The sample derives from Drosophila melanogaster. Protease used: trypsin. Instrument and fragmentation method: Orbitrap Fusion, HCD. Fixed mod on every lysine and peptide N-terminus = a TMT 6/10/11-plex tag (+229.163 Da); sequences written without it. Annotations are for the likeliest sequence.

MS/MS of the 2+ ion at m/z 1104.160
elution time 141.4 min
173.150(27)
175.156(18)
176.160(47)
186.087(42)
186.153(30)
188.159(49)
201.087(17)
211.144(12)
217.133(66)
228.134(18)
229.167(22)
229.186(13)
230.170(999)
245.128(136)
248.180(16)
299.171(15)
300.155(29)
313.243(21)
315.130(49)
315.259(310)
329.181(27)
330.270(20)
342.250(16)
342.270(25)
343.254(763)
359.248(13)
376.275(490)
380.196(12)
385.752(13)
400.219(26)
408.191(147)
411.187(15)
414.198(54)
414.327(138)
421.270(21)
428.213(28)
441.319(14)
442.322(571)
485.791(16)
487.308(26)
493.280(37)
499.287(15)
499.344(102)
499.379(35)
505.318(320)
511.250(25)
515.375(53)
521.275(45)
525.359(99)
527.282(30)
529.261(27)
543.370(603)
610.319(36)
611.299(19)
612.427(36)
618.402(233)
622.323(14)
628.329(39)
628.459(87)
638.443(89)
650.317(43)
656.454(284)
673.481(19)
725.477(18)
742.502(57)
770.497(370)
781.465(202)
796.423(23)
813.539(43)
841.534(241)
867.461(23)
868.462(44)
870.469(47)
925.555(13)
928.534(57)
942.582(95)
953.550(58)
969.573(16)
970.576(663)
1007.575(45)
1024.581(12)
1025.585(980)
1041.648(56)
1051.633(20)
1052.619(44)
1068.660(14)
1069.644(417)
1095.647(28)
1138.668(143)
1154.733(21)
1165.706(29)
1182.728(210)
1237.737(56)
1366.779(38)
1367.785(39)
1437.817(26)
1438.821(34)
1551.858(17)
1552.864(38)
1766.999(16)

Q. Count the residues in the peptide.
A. 15 residues.

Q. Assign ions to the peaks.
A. 186.087 (int(NA)); 201.087 (int(AE)); 211.144 (int(IP)); 217.133 (int(PF-CO)); 228.134 (int(LN)); 230.170 (cleaved tag); 245.128 (int(PF)); 299.171 (int(LNA)); 300.155 (int(AEV)); 315.130 (int(NAE)); 315.259 (a1); 329.181 (int(TLN)); 343.254 (b1); 359.248 (y1-NH3); 376.275 (y1); 400.219 (int(TLNA)); 408.191 (int(PFY)); 414.198 (int(NAEV)); 414.327 (a2); 428.213 (int(LNAE)); 442.322 (b2); 487.308 (y2-H2O); 505.318 (y2); 515.375 (a3); 521.275 (int(IPFY)); 525.359 (b3-H2O); 543.370 (b3); 618.402 (y3); 628.459 (a4); 638.443 (b4-H2O); 650.317 (int(PFYLE)); 656.454 (b4); 742.502 (a5); 770.497 (b5); 781.465 (y4); 813.539 (a6); 841.534 (b6); 928.534 (y5); 942.582 (a7); 953.550 (b7-NH3); 970.576 (b7); 1007.575 (y6-H2O); 1025.585 (y6); 1041.648 (a8); 1051.633 (b8-H2O); 1052.619 (b8-NH3); 1069.644 (b8); 1095.647 (precursor-NH3 2+); 1138.668 (y7); 1154.733 (a9); 1165.706 (b9-NH3); 1182.728 (b9); 1237.737 (y8); 1366.779 (y9); 1367.785 (y9 iso1); 1437.817 (y10); 1438.821 (y10 iso1); 1551.858 (y11)

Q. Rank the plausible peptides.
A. LVTLNAEVIPFYLEK, 99%

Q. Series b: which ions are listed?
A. b1, b2, b3, b4, b5, b6, b7, b8 and b9.